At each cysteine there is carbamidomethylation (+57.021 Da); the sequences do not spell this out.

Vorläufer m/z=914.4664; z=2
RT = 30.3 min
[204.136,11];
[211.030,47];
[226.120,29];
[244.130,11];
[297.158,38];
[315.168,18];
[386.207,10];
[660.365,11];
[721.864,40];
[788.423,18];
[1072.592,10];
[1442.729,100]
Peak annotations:
* 1442.73 = y17
* 721.86 = y17^2
* 297.16 = b4-H2O
* 226.12 = b3-H2O
* 315.17 = b4
* 788.42 = y10
* 244.13 = b3
* 204.14 = y2
* 660.37 = y8
* 386.21 = b5
* 1072.59 = y13
Ranking:
1) AATAAPSGEGNIGAGAGATVGK - probable
Mods: none
Calculated mass: 1826.9123 Da
Error: +3.3 ppm
Backbone bonds with an ion: 7 of 21
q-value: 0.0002
Protein's organism: Brucella abortus
Measured neutral mass: 1826.918 Da
Order taken from the database: A1-T3, P6-E9, G10-I12, G13-A14, G15-V20, G21-K22

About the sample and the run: Species sampled: Brucella abortus. Protease for the digest: trypsin. The mass spectrometer used for acquisition was Q Exactive.